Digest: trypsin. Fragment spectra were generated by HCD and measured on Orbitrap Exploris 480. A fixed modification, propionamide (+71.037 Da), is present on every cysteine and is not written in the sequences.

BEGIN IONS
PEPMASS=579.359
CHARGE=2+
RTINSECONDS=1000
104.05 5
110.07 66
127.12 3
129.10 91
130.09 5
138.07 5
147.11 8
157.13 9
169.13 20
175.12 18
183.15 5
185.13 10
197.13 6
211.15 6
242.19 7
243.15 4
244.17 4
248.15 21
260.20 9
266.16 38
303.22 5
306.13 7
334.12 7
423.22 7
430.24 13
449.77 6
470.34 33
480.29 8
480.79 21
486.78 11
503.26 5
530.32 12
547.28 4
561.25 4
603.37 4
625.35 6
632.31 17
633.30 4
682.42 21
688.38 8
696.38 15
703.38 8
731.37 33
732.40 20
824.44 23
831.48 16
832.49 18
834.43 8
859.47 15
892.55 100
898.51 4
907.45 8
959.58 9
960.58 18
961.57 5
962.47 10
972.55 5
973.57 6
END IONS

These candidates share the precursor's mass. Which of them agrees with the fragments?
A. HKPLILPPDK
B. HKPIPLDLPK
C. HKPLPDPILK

Option C: HKPLPDPILK. Matched ions (b and y): 4 for A, 5 for B and 9 for C.

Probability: 99%
Peak assignments: 110.07 -> H immonium | 129.10 -> y1-H2O | 130.09 -> y1-NH3 | 147.11 -> y1 | 242.19 -> y2-H2O | 248.15 -> b2-H2O | 260.20 -> y2 | 266.16 -> b2 | 449.77 -> b8²⁺ | 470.34 -> y4 | 682.42 -> y6 | 688.38 -> b6 | 892.55 -> y8 | 898.51 -> b8